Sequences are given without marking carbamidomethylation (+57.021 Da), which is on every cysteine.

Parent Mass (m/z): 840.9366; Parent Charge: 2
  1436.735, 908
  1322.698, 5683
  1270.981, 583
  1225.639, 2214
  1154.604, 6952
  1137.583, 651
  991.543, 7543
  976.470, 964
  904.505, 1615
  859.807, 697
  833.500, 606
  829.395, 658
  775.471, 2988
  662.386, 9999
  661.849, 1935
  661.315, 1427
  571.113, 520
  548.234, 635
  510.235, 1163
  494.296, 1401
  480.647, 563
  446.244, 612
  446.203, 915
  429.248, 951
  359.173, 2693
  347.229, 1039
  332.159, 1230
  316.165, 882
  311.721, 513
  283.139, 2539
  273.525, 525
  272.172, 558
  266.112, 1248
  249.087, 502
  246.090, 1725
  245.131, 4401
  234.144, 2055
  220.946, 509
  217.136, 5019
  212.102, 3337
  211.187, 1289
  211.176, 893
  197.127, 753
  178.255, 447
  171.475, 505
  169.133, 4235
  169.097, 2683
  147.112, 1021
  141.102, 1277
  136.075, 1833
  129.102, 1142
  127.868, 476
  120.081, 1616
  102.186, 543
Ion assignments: y1 = 147.11 | y2 = 234.14 | y3 = 347.23 | y4 = 494.30 | y6 = 662.39 | y7 = 775.47 | y8 = 904.51 | y9 = 991.54 | y10 = 1154.60 | y11 = 1225.64 | y12 = 1322.70 | y12++ = 661.85 | y13 = 1436.74 | b2 = 245.13 | b3 = 359.17 | y1-H2O = 129.10 | y10-NH3 = 1137.58 | b5-NH3 = 510.24 | a2 = 217.14 | internal PA-CO = 141.10 | internal PA = 169.10 | internal NP = 212.10 | internal MN = 246.09 | internal NPA = 283.14 | internal PAF = 316.17 | internal PAY = 332.16 | internal LPAF = 429.25 | internal NPAY = 446.20 | internal PAYSE = 548.23 | internal PAYSEL = 661.32 | immonium F = 120.08 | immonium Y = 136.08
What it could be: {"LMNPAYSELPAFLSK": "secure, 99%"}
Calculated monoisotopic mass: 1679.8593 Da
Matched intensity: 82%
Backbone bonds with an ion: 12 of 14
Protein match: Histidine ammonia-lyase (LOC116301405, A0A6P8IIF0)
Precursor neutral mass: 1679.859 Da
Order not fixed by the main ion series: L1-M2, P10-A11

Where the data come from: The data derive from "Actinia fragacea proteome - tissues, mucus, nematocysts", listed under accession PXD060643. The biological source of the sample is Actinia fragacea. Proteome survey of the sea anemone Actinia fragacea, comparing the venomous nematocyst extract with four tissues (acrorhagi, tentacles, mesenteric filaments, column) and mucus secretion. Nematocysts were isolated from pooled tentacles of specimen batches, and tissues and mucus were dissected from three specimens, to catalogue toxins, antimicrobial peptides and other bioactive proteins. Digestion enzyme: trypsin. The measurements were made on Q Exactive HF.